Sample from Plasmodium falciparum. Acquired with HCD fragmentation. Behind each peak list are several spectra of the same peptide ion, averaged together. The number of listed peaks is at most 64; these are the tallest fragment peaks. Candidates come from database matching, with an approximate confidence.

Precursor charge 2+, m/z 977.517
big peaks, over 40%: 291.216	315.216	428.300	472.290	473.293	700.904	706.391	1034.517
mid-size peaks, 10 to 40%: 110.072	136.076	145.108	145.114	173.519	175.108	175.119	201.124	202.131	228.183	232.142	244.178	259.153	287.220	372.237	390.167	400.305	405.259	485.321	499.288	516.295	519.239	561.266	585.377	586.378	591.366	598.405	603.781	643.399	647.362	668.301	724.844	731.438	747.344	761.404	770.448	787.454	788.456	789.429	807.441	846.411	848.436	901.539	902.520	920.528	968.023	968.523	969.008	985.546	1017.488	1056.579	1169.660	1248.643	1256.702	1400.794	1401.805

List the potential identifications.
(itraq4)-GLIYDTIWSNNQNK(itraq4) (high)

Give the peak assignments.
136.076 [imm. Y], 145.108 [intact tag], 202.131 [b1], 287.220 [a2], 291.216 [y1], 315.216 [b2], 400.305 [a3], 405.259 [y2], 428.300 [b3], 516.295 [y3-NH3], 591.366 [b4], 647.362 [y4], 706.391 [b5], 761.404 [y5], 789.429 [b6-H2O], 807.441 [b6], 848.436 [y6], 902.520 [b7-H2O], 920.528 [b7], 968.523 [precursor-H2O(2+)], 969.008 [precursor-NH3(2+)], 1017.488 [y7-NH3], 1034.517 [y7], 1248.643 [y9]

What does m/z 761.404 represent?
The ion observed at m/z 761.404 is y5. It represents the last 5 residues (NNQNK), charge 1+.

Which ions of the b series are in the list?
b1, b2, b3, b4, b5, b6 and b7.